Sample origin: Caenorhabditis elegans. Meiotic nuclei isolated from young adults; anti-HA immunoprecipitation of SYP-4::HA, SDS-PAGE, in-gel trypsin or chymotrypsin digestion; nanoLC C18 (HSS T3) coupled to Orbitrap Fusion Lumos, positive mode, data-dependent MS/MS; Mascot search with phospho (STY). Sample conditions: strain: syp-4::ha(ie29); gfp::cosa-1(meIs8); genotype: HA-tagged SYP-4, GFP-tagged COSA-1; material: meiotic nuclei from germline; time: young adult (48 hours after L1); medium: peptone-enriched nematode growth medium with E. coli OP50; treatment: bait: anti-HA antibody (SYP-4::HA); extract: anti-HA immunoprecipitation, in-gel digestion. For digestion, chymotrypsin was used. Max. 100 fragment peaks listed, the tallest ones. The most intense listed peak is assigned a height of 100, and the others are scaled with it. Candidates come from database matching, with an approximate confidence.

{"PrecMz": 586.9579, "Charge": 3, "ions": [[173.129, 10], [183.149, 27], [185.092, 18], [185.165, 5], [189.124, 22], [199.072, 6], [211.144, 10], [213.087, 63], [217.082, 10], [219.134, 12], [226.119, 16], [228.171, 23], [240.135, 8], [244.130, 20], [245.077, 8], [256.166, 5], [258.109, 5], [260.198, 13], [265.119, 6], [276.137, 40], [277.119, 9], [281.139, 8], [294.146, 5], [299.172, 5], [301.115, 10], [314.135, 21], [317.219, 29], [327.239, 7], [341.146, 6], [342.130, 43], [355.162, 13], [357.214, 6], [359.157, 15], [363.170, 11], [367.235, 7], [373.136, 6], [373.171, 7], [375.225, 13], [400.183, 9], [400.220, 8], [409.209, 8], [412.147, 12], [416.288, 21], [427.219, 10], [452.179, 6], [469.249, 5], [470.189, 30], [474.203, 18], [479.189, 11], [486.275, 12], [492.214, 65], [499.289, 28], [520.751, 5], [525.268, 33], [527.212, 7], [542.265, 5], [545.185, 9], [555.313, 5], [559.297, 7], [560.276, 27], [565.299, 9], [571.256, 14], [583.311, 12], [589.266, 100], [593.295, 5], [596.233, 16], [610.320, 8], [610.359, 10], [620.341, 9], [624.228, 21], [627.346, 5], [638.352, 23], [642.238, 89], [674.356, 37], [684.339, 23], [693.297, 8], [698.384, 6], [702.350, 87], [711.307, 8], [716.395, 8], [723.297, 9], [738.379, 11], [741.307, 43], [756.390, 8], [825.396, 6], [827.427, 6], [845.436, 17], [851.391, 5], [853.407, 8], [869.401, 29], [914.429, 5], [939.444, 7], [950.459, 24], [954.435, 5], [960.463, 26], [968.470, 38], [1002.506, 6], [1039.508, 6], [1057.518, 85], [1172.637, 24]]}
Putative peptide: M(+15.99)KSEPIPDEQGDVKVA
Certainty: 99%
Alternatives: -
PTMs: oxidation on M1
Elemental formula: C74H123N19O28S
Monoisotopic mass: 1757.8506 Da
Mass error: +0.7 ppm
Share of listed intensity explained: 53%
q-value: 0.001
From protein: Protein disulfide-isomerase (pdi-3, G5ED07)
Position in protein: 352-367
Taxon: Caenorhabditis elegans
Precursor neutral mass: 1757.852 Da
Fragment matches:
- y2, 189.124
- b2, 276.137
- b3-CH4SO, 299.172
- internal-QGD, 301.115
- internal-SEP, 314.135
- y3, 317.219
- internal-VKV, 327.239
- internal-PDE, 342.130
- b3, 363.170
- internal-DEQ, 373.136
- internal-QGDV, 400.183
- internal-GDVK, 400.220
- y4, 416.288
- internal-SEPI, 427.219
- internal-PDEQ, 470.189
- b4-H2O, 474.203
- b4, 492.214
- y10-NH3^2, 520.751
- b5-CH4SO, 525.268
- internal-PDEQG, 527.212
- b5-H2O, 571.256
- b5, 589.266
- b6-CH4SO, 638.352
- internal-PDEQGD, 642.238
- a6, 674.356
- b6-H2O, 684.339
- y7-H2O, 698.384
- b6, 702.350
- y7, 716.395
- y8-H2O, 827.427
- y8, 845.436
- b8, 914.429
- y9, 960.463
- y10-H2O, 1039.508
- y10, 1057.518